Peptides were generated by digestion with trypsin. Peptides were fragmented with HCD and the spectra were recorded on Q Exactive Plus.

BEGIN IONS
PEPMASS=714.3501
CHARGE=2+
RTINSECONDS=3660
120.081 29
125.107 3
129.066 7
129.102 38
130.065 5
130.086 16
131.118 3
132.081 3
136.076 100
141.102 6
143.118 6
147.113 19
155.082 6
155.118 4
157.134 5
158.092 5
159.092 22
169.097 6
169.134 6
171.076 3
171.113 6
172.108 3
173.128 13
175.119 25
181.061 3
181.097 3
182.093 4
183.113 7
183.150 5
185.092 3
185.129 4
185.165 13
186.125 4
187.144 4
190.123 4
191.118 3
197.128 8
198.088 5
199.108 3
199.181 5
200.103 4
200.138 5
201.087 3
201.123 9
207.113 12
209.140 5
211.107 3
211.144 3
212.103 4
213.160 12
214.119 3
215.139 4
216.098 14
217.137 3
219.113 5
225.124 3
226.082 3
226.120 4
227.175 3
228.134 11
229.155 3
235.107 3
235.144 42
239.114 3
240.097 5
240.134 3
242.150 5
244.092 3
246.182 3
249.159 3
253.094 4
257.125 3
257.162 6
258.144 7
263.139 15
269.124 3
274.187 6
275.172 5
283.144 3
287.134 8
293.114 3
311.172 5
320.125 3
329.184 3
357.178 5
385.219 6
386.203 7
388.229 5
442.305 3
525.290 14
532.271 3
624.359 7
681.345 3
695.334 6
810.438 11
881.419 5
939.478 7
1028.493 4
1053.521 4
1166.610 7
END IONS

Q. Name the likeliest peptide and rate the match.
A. LSQAFWYEQQK, 99%

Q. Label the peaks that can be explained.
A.
mz,ion
147.113,y1
275.172,y2
532.271,y4
695.334,y5
881.419,y6
1028.493,y7
201.123,b2
329.184,b3
129.102,y1-H2O
130.086,y1-NH3
257.162,y2-H2O
258.144,y2-NH3
385.219,y3-H2O
386.203,y3-NH3
183.113,b2-H2O
311.172,b3-H2O
173.128,a2
269.124,int. SQA-H2O
287.134,int. SQA
120.081,immonium F
136.076,immonium Y
159.092,immonium W

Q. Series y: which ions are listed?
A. y1, y2, y4, y5, y6 and y7.

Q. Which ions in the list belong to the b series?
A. b2 and b3.